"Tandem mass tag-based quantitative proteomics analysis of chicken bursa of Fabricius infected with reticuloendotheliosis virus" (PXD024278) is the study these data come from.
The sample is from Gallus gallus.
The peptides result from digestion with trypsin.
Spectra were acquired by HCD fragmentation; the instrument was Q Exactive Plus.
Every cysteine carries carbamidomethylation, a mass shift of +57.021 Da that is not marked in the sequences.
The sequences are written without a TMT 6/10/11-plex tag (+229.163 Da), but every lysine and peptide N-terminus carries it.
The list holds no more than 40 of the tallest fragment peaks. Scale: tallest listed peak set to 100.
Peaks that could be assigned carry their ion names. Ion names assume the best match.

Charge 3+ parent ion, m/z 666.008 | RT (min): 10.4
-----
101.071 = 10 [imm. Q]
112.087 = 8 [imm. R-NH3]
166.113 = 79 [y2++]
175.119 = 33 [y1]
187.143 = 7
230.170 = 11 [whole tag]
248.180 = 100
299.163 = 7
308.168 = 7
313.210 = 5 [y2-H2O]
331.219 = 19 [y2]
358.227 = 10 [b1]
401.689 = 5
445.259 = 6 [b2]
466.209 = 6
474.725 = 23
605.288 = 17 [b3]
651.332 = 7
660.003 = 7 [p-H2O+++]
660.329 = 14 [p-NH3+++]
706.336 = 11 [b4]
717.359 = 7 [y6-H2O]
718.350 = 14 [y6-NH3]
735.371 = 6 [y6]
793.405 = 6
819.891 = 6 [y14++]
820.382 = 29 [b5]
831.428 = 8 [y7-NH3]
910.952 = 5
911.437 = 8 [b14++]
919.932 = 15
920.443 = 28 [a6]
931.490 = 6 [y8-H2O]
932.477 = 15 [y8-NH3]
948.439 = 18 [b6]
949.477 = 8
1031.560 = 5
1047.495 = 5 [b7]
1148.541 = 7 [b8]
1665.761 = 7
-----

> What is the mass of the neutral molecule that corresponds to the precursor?
That works out to 1995.002 Da: (m/z − 1.00728) × 3.

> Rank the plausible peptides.
* QSCTNQVTISTTDRR (0.99)

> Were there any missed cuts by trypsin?
Missed cleavages: 1; C-terminal to R14.

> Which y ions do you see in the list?
y1, y2, y6 and y14.

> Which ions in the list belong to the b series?
b1, b2, b3, b4, b5, b6, b7, b8 and b14.